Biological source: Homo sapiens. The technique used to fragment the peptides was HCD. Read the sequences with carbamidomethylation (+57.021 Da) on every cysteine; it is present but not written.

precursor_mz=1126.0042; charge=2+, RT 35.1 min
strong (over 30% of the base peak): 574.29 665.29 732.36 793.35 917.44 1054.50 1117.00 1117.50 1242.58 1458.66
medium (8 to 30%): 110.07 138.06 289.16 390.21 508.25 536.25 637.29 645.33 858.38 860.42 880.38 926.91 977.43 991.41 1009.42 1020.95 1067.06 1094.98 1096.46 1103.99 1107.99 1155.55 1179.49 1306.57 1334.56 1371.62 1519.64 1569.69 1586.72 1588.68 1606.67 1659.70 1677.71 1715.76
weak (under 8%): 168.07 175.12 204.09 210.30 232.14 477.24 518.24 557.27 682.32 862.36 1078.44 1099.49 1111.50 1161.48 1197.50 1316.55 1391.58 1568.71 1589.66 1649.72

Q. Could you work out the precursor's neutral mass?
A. The calculation (m/z − 1.00728) × 2 returns 2249.994 Da.

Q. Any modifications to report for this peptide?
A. Yes. The peptide carries the following: cyclisation to pyroglutamate on the N-terminus.

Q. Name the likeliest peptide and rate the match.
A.
- (-17.03)-QVSTHEQSESTHGQSAPSTGGR: near certain

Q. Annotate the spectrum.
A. 175.12: y1; 232.14: y2; 289.16: y3; 390.21: y4; 477.24: y5; 574.29: y6; 645.33: y7; 732.36: y8; 860.42: y9; 917.44: y10; 1054.50: y11; 1155.55: y12; 1242.58: y13; 1371.62: y14; 1458.66: y15; 1586.72: y16; 1715.76: y17; 858.38: y17^2; 926.91: y18^2; 977.43: y19^2; 1020.95: y20^2; 536.25: b5; 665.29: b6; 793.35: b7; 880.38: b8; 1009.42: b9; 1096.46: b10; 1197.50: b11; 1334.56: b12; 1391.58: b13; 1519.64: b14; 1606.67: b15; 1677.71: b16; 557.27: y6-NH3; 1568.71: y16-H2O; 1569.69: y16-NH3; 518.24: b5-H2O; 862.36: b8-H2O; 991.41: b9-H2O; 1078.44: b10-H2O; 1179.49: b11-H2O; 1316.55: b12-H2O; 1589.66: b15-NH3; 1659.70: b16-H2O; 508.25: a5; 637.29: a6; 1306.57: a12; 1649.72: a16; 1117.00: parent-H2O^2; 1117.50: parent-NH3^2; 110.07: Imm-H

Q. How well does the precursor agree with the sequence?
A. The m/z calculates to 1126.0021, so the error is +1.8 ppm.